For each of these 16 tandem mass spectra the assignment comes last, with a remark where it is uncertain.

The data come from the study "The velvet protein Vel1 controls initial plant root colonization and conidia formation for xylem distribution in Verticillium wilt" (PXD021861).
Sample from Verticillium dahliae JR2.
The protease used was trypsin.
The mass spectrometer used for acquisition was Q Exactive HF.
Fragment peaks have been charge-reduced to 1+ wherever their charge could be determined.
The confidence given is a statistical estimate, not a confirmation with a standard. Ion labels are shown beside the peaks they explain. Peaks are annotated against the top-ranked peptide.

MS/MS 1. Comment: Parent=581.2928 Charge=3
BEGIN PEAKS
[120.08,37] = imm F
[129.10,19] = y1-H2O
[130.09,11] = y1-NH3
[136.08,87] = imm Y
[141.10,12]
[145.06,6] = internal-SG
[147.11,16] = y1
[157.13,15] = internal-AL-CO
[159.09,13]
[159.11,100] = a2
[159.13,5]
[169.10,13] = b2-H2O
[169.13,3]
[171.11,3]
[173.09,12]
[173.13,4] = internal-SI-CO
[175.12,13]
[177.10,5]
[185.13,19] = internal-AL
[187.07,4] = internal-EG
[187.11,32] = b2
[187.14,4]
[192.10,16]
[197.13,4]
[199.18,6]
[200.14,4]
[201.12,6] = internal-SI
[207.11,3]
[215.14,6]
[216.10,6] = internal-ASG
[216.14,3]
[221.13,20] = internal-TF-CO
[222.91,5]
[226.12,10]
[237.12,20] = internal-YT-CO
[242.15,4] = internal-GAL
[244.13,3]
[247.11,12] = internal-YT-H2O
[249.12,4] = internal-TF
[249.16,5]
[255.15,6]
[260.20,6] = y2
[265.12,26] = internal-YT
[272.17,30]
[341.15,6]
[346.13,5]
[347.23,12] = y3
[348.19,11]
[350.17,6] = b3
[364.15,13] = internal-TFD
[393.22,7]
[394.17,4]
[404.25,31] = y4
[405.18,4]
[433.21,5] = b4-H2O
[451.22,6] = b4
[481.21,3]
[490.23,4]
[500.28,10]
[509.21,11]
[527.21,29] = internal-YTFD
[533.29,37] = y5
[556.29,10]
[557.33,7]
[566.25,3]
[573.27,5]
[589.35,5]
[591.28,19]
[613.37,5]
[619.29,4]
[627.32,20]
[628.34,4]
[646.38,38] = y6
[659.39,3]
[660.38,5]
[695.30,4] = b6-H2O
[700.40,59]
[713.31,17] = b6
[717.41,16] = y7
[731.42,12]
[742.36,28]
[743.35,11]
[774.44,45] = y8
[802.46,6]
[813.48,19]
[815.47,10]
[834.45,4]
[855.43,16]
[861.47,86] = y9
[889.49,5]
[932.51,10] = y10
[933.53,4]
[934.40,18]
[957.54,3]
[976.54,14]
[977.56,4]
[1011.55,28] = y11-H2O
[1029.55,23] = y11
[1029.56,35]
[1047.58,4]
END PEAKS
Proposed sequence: SVYTFDPASGALEGSIK (0.99)
Protein match: F-actin-capping protein subunit alpha (BJF96_g2894, A0AA45ANG6)
Species: Verticillium dahliae

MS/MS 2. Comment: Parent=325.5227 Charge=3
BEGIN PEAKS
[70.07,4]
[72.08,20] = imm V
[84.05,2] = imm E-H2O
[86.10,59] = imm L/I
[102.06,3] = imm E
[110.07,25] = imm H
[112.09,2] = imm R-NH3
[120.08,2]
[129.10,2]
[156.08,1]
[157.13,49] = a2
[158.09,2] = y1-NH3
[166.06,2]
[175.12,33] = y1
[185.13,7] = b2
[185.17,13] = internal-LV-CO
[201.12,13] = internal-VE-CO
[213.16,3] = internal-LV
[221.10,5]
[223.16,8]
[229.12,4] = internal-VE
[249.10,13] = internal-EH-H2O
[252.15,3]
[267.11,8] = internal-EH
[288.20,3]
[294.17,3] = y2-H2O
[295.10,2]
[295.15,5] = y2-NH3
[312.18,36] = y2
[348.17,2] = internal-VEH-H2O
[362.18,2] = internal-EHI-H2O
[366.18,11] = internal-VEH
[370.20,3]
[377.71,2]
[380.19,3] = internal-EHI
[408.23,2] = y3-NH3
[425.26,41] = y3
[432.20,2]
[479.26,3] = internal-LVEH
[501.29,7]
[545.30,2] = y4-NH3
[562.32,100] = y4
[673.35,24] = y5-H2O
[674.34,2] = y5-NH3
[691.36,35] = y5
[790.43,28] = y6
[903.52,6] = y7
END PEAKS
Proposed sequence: ALVEHIHR (0.99)
Protein match: Ribosomal protein L19 (BJF96_g989, A0A2J8CFP4)
Species: Verticillium dahliae

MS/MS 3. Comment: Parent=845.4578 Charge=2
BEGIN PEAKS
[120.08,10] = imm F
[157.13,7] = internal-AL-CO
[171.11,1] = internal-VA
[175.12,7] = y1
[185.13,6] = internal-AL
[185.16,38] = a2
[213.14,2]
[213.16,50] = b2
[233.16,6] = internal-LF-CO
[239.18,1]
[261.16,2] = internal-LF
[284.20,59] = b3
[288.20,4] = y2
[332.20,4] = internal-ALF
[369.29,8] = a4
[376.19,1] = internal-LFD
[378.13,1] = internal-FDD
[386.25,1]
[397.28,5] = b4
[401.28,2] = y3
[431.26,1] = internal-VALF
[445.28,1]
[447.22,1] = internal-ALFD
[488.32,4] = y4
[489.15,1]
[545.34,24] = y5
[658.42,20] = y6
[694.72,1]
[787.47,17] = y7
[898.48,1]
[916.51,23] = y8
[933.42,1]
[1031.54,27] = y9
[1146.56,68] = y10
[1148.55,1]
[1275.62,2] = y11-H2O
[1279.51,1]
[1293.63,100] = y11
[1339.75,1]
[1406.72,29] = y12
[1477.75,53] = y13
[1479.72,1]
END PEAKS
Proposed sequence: LVALFDDEEIGSLLR (0.99)

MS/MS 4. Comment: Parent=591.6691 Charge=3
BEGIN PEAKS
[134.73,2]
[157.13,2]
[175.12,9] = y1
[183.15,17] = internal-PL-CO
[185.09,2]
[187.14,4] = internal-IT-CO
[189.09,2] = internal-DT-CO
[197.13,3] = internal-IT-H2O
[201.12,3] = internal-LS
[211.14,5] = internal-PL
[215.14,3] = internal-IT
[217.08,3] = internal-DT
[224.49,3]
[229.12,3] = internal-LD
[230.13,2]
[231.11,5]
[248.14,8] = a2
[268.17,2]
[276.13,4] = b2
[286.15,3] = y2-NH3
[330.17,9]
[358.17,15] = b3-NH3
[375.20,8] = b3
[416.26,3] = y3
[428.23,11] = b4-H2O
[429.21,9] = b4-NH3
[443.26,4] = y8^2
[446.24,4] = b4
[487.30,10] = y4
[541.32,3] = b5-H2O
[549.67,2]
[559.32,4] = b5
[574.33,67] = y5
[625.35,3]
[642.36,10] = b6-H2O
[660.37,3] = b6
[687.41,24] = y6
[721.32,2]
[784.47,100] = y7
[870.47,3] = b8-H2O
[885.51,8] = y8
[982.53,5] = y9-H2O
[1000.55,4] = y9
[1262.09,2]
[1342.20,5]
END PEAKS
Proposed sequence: QFVAITLDTPLSALQR (0.99)
Protein match: Cystathionine beta-synthase (BJF96_g3235, A0A444RSI8)
Species: Verticillium dahliae

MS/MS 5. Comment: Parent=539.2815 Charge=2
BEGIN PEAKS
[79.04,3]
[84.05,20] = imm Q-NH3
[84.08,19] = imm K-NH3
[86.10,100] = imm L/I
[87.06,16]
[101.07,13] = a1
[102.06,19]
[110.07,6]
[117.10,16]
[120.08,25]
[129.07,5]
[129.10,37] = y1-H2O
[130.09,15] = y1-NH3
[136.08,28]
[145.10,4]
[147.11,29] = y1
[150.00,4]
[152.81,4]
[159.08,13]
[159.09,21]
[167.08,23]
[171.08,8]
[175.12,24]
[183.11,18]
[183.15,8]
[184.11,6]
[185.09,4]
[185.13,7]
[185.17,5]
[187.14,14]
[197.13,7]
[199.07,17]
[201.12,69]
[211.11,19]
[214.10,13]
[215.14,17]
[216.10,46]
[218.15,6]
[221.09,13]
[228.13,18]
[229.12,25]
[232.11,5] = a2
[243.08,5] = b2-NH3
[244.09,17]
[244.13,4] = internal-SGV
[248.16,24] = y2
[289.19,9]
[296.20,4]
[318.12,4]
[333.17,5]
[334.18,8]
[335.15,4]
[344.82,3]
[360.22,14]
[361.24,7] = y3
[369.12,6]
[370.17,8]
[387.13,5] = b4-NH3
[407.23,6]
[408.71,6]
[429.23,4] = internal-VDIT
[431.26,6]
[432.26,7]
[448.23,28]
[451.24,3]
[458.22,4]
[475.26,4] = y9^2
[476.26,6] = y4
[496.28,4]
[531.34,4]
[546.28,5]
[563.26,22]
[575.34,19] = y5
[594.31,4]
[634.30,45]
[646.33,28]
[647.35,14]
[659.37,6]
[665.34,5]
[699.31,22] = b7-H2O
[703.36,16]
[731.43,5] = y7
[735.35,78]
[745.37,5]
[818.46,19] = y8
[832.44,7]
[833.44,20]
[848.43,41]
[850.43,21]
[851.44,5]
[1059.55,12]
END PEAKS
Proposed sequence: QMSGVVDITK (0.99)
Protein match: ATP synthase subunit 4 (BJF96_g2123, A0A2J8DAR9)
Species: Verticillium dahliae

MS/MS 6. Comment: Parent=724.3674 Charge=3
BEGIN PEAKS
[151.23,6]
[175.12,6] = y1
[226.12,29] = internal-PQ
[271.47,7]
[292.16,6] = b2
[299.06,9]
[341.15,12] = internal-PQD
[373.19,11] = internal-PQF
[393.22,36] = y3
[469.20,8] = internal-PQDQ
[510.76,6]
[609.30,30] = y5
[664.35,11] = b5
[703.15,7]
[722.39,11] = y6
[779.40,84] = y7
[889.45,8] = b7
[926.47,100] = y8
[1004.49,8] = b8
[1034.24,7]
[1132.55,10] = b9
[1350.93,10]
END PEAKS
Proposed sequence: KYPQFPQDQIFGLTDAFR (0.99)
Protein match: Fimbrin (BJF96_g999, A0A2J8DWM2)
Species: Verticillium dahliae

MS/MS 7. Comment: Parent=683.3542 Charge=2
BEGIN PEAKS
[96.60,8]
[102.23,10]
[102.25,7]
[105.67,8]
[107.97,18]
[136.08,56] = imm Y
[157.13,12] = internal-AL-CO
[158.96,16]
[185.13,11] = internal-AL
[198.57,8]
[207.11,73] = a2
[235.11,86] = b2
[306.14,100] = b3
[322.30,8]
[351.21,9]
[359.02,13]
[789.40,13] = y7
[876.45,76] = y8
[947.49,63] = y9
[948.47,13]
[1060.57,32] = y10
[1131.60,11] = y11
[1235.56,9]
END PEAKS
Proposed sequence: AYALASSQNAELK (0.90)
Protein match: Leukotriene A(4) hydrolase (BJF96_g2708, A0A2J8CB68)
Species: Verticillium dahliae

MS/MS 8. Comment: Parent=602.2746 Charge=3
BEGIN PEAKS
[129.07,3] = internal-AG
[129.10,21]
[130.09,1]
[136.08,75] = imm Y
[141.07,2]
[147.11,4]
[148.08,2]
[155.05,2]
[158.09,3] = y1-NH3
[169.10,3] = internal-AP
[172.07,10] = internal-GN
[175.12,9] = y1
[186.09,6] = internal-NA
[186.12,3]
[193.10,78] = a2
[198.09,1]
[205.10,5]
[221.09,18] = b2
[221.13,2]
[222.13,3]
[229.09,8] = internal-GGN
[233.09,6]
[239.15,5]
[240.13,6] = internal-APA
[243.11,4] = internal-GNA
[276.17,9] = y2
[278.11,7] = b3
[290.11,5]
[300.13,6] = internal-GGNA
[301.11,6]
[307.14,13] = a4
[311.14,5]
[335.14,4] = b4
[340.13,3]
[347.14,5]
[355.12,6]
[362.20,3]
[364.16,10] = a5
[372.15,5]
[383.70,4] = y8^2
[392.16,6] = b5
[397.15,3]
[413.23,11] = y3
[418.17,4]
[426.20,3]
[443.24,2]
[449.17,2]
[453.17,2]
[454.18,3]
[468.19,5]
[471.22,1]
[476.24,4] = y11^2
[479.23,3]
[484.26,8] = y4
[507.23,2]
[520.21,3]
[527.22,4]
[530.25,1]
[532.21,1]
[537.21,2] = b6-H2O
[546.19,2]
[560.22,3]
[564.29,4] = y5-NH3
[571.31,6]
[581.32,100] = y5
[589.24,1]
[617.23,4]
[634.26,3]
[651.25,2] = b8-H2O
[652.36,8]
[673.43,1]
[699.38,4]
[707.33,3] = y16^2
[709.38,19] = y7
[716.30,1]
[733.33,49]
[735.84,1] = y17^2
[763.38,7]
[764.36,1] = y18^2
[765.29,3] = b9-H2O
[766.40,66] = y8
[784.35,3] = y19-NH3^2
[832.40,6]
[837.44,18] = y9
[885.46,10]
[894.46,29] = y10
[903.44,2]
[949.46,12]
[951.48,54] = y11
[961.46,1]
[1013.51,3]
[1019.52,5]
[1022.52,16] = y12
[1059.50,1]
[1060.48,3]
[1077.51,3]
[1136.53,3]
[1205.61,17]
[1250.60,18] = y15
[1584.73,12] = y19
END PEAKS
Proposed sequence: GYGGGYGGNAGGAGGAPAHTR (0.99)

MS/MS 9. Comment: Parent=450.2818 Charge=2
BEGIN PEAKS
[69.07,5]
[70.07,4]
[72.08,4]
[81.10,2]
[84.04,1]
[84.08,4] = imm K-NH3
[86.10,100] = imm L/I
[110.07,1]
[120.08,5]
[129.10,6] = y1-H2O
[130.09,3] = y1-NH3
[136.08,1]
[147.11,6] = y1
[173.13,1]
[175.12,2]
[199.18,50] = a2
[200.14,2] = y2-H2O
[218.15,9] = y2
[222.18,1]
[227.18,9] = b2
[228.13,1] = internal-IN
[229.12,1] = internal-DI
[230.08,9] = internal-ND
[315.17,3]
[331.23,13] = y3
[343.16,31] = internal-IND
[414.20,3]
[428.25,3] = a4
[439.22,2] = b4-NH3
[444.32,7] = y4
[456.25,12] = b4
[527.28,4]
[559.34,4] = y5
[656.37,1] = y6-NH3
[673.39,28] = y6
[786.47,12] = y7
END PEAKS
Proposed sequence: IINDILAK (0.99)
Protein match: UBX domain-containing protein (BJF96_g6096, A0A2J8FST4)
Species: Verticillium dahliae

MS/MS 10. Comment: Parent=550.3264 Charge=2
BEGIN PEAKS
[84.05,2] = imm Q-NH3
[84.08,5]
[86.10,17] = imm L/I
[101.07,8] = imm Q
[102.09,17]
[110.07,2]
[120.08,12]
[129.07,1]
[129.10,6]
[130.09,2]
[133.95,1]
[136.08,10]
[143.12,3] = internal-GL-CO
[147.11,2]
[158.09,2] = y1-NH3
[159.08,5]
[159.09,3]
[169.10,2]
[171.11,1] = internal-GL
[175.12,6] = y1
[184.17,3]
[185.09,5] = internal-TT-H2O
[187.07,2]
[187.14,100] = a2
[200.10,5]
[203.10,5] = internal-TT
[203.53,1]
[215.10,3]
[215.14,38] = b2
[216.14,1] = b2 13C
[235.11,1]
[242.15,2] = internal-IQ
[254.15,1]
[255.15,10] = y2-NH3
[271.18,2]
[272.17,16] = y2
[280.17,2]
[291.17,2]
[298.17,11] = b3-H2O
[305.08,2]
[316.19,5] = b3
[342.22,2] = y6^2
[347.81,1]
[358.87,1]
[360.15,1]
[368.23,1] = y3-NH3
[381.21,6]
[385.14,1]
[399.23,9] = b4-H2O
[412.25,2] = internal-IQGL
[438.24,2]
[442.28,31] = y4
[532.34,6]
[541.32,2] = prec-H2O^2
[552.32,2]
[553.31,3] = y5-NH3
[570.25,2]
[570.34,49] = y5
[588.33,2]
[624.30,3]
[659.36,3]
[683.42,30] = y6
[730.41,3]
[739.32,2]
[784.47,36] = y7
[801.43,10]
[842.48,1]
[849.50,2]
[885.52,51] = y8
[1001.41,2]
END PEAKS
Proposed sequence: TLTTIQGLPR (0.99)
Protein match: SUI1 domain-containing protein (BJF96_g7749, A0A2J8DQK0)
Species: Verticillium dahliae

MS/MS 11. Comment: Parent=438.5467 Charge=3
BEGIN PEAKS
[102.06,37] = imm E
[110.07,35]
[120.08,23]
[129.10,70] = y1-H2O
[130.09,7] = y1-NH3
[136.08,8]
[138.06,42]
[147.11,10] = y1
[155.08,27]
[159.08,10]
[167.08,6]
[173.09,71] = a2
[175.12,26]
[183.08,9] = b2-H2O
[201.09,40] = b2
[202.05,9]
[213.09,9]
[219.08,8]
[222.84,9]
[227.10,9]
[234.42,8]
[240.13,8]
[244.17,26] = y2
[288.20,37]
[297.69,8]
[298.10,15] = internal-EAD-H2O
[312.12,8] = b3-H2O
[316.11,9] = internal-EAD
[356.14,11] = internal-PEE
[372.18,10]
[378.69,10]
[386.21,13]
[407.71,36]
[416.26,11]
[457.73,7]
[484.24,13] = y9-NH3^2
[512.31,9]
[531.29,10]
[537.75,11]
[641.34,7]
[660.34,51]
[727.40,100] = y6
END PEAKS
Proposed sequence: AEEADAPEEKPK (0.90)
Protein match: thioredoxin-dependent peroxiredoxin (BJF96_g2631, A0A2J8CB00)
Species: Verticillium dahliae

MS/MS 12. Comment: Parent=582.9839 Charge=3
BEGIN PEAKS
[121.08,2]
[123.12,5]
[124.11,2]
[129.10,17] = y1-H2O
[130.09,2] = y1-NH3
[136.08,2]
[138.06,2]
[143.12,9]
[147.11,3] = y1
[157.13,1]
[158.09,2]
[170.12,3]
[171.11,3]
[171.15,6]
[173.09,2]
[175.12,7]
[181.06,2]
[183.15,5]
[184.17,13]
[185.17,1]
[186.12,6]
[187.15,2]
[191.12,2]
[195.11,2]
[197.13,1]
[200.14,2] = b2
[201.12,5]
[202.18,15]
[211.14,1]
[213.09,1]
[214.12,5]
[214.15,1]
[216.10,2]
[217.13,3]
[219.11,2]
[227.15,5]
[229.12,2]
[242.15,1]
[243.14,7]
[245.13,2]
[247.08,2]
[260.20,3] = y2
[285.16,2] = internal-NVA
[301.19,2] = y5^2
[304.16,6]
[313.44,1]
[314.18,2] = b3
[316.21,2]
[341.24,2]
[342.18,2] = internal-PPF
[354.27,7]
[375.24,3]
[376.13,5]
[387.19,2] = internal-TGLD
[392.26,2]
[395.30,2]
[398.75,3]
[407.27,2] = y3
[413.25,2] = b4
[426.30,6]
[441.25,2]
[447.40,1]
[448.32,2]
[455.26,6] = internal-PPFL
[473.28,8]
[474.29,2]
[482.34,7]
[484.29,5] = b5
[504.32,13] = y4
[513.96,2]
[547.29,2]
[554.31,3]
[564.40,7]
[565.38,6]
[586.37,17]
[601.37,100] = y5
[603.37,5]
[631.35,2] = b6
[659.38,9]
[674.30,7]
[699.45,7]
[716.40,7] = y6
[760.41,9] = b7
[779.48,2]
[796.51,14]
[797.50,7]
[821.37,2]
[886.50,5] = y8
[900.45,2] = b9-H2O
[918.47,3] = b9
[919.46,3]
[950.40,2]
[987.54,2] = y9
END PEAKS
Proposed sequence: AKNVAFETGLDPPFLK (0.99)
Protein match: Phosphoketolase (BJF96_g5862, A0A2J8DGH6)
Species: Verticillium dahliae

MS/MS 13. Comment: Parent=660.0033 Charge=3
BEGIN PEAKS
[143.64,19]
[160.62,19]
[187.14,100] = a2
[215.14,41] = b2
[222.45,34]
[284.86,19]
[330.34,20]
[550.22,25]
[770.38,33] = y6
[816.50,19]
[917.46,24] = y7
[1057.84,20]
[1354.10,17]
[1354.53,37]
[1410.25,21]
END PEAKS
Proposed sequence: TIIAPSYSDIFFNNTFK (0.60)

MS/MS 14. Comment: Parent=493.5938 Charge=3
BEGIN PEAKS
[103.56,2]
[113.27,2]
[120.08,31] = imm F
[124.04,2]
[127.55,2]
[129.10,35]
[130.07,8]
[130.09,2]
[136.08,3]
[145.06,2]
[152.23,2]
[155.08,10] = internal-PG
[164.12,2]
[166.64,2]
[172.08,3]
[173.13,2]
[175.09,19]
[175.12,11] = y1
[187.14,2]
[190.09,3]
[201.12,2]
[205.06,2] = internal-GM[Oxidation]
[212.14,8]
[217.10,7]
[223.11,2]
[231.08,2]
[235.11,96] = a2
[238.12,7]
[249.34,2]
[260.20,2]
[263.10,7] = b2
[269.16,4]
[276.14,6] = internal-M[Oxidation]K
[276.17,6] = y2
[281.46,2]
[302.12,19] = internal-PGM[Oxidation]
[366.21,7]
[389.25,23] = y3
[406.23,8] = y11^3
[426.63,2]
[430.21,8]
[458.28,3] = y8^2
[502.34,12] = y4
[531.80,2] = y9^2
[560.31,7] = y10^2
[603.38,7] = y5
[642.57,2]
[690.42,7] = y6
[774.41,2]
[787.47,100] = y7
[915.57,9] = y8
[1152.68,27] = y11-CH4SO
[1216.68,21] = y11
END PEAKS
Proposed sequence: DFPGM[Oxidation]KPSTLLTR (0.99)

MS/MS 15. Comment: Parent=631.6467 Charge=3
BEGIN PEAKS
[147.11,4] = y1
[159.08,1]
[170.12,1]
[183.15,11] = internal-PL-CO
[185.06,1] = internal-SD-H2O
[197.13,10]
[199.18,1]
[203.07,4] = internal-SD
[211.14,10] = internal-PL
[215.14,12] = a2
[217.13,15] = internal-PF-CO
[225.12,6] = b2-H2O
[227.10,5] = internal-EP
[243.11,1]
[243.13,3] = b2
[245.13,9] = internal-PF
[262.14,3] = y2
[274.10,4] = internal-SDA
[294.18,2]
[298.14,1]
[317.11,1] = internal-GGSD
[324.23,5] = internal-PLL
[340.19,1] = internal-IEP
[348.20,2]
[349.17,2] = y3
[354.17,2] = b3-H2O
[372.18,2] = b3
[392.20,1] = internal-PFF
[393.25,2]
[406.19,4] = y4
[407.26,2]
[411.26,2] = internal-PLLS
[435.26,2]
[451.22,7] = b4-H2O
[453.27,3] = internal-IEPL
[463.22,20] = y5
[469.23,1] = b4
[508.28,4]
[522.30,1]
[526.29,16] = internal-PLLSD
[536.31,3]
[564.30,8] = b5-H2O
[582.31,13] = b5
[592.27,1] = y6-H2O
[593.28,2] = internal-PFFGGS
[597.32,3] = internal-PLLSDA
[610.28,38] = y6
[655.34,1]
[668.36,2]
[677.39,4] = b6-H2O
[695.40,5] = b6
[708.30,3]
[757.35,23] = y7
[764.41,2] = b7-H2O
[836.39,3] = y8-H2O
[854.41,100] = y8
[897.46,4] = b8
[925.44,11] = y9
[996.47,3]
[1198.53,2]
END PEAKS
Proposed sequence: EIEPLLSDAAPFFGGSDK (0.99)

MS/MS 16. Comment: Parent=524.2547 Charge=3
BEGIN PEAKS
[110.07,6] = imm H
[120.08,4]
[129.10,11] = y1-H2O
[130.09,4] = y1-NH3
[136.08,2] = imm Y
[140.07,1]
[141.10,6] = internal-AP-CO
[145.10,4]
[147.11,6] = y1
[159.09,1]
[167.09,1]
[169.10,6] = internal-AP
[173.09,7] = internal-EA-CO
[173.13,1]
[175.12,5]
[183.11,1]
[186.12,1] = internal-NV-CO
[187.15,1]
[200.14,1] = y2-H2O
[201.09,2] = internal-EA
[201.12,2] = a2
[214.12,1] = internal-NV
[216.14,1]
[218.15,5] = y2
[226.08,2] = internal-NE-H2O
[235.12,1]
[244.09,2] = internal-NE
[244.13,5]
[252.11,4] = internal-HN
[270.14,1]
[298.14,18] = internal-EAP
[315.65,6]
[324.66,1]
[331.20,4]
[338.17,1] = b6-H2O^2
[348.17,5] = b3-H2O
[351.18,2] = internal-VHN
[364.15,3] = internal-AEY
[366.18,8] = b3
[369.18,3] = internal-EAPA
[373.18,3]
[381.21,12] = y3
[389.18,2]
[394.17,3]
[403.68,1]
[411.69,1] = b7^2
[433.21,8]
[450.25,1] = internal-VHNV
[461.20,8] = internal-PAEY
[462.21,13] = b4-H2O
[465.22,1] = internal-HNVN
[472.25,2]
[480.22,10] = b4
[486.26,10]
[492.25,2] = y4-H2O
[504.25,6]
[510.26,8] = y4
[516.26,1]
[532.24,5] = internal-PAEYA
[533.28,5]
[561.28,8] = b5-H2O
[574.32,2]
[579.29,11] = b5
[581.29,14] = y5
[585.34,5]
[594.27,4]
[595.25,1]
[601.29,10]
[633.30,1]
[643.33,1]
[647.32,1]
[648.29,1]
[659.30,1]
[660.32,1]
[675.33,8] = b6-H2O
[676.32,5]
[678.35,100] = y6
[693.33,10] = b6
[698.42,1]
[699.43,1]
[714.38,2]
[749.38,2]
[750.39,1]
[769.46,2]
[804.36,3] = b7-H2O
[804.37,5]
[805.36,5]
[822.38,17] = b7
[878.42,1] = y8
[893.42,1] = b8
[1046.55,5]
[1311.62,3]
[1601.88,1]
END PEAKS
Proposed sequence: EVHNVNEAPAEYAK (0.99)
Protein match: Eukaryotic translation initiation factor 3 subunit E (INT6, A0A2J8ET61)
Species: Verticillium dahliae